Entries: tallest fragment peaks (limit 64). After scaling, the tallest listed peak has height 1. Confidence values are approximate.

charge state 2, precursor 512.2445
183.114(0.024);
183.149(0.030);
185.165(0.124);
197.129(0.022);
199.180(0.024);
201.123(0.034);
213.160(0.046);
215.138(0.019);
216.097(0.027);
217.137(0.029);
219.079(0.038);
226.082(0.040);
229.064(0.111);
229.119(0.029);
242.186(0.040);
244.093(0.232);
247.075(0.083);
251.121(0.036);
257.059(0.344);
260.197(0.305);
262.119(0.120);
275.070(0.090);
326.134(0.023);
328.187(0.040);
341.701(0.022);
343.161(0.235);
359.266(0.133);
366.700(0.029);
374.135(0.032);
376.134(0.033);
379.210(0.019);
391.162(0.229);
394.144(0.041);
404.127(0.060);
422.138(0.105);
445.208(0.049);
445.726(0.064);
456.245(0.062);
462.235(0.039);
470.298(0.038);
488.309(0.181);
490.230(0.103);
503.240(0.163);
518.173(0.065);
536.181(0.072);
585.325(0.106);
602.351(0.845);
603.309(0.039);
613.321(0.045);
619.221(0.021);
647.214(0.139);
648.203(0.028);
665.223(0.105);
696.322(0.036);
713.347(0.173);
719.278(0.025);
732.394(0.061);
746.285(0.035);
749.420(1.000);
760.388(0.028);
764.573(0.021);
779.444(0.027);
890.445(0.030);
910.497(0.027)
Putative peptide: [+27.9949]-DMFNEVLK
Conf.: moderate
Observed mass: 1022.474 Da
Marked peaks: 260.197 [y2], 359.266 [y3], 488.309 [y4], 602.351 [y5], 749.420 [y6], 275.070 [b2], 422.138 [b3], 536.181 [b4], 665.223 [b5], 242.186 [y2-H2O], 470.298 [y4-H2O], 585.325 [y5-NH3], 732.394 [y6-NH3], 366.700 [y6-NH3(2+)], 257.059 [b2-H2O], 404.127 [b3-H2O], 518.173 [b4-H2O], 647.214 [b5-H2O], 648.203 [b5-NH3], 746.285 [b6-H2O], 247.075 [a2], 394.144 [a3], 503.240 [precursor-H2O(2+)], 185.165 [internal VL-CO], 201.123 [internal EV-CO], 213.160 [internal VL], 216.097 [internal NE-CO], 226.082 [internal NE-H2O], 229.119 [internal EV], 244.093 [internal NE], 262.119 [internal FN], 343.161 [internal NEV], 391.162 [internal FNE], 456.245 [internal NEVL], 490.230 [internal FNEV]

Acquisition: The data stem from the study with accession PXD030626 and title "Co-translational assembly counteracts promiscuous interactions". The biological material was derived from Saccharomyces cerevisiae. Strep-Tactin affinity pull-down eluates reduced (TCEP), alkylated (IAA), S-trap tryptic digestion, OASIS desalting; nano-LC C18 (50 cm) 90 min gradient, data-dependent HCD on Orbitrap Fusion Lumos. Sample details: material: affinity pull-down eluate. For digestion, trypsin was used. MS/MS acquired on Orbitrap Fusion Lumos. Note that fragments of known charge are reported as if singly charged.